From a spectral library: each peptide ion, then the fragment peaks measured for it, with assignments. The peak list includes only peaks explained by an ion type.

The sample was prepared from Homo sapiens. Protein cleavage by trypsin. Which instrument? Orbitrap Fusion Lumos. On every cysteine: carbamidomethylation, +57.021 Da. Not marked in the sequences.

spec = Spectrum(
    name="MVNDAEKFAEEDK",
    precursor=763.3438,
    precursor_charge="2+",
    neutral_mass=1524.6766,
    mz=[129.102, 147.112, 203.121, 230.077, 231.115, 262.139, 301.114, 345.162, 373.171, 391.180, 502.214, 520.227, 591.262, 648.285, 648.791, 697.825, 738.331, 866.421, 995.466, 1066.516, 1181.527, 1278.551, 1295.570],
    intensity=[275, 236, 999, 94, 182, 413, 116, 72, 162, 133, 85, 134, 206, 181, 213, 138, 326, 205, 203, 181, 157, 118, 465],
    annotation=["y(1)-H2O", "y(1)", "a(2)", "int ND", "b(2)", "y(2)", "int NDA", "b(3)", "y(3)-H2O", "y(3)", "y(4)-H2O", "y(4)", "y(5)", "y(11)++", "y(11)++ 13C", "y(12)++", "y(6)", "y(7)", "y(8)", "y(9)", "y(10)", "y(11)-NH3", "y(11)"]
)
Match confidence: 99%

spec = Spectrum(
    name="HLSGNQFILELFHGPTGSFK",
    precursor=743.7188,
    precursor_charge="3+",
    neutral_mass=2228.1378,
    mz=[223.155, 251.149, 255.127, 294.181, 415.712, 561.786, 636.332, 637.306, 693.353, 784.365, 830.417, 897.457, 977.486, 1010.525, 1090.568, 1219.618, 1252.662, 1332.689, 1445.760],
    intensity=[999, 948, 211, 258, 400, 904, 247, 754, 810, 597, 570, 563, 356, 397, 432, 350, 404, 831, 290],
    annotation=["a(2)", "b(2)", "b(5)++", "y(2)", "y(8)++", "b(10)-NH3++", "y(6)", "b(6)", "y(7)", "b(7)", "y(8)", "b(8)", "y(9)", "b(9)", "y(10)", "y(11)", "b(11)", "y(12)", "y(13)"]
)
Match confidence: 99%